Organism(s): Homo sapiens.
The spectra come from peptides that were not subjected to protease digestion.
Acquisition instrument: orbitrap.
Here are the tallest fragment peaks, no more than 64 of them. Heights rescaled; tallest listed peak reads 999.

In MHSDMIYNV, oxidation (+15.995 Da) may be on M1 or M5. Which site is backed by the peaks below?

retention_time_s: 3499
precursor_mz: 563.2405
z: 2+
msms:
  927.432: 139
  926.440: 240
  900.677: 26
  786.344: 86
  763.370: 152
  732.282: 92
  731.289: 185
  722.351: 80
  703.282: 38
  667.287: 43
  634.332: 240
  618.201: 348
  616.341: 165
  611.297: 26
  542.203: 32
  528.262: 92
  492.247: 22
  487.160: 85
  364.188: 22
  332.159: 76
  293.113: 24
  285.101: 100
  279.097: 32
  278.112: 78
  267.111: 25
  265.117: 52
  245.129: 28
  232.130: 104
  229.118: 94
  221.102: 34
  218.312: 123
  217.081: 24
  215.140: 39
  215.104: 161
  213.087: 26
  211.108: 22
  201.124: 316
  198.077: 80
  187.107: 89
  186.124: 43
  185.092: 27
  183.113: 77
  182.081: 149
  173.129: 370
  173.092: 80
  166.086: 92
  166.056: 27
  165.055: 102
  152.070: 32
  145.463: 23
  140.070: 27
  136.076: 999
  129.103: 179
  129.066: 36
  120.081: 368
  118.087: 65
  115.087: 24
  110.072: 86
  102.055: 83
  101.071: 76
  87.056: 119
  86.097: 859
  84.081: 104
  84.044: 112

M1 accounts for b2 at 285.101 and b4 at 487.160, which M5 cannot do. Assigned site M1: M(+15.99)HSDMIYNV.

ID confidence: 99%
Assignments: immonium L/I at 86.097; immonium N at 87.056; immonium H at 110.072; y1 at 118.087; immonium Y at 136.076; y2-NH3 at 215.104; b2-CH4SO at 221.102; y2 at 232.130; b2 at 285.101; b4 at 487.160; b5 at 618.201; b6-CH4SO at 667.287; b6 at 731.289
Likely co-fragmented peptide: TVYEGPFASR, charge 2, m/z 563.78; its peaks: b2 at 201.124; b3 at 364.188; y6 at 634.332; y7 at 763.370; y8 at 926.440